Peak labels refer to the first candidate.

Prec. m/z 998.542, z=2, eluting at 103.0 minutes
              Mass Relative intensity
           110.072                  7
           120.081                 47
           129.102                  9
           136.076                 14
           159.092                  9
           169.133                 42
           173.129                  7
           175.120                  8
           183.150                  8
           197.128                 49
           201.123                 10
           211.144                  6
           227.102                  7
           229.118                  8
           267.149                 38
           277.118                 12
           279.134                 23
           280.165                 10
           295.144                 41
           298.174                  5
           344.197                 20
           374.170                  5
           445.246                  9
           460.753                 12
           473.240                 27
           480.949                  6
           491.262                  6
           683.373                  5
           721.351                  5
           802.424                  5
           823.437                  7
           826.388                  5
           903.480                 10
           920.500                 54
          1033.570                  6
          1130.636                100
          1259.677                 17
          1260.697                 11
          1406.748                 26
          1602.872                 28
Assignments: 175.120 y_1, 823.437 y_6, 920.500 y_7, 1033.570 y_8, 1130.636 y_9, 1259.677 y_10, 1406.748 y_11, 1602.872 y_13, 295.144 b_2, 491.262 b_4, 903.480 y_7-17, 267.149 a_2, 169.133 int. VP-28, 183.150 int. PL-28, 197.128 int. VP, 211.144 int. PL, 227.102 int. EP, 277.118 int. FE, 344.197 int. FVP, 374.170 int. FEP, 473.240 int. PVFE, 683.373 int. PVFEPL, 120.081 imm F, 136.076 imm Y
Call: FFVPVFEPLPPQYFLR
Conf.: confident, 99%
Other candidates: none
Chemical formula: C103H142N20O21 | Explained intensity: 80% | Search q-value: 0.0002 | Protein match: U5 small nuclear ribonucleoprotein 200 kDa helicase (Brr2, Q9VUV9) | Measured neutral mass: 1995.069 Da

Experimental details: Sample species: Drosophila melanogaster. Proteins were subjected to digestion with trypsin. These are HCD spectra acquired on Q Exactive.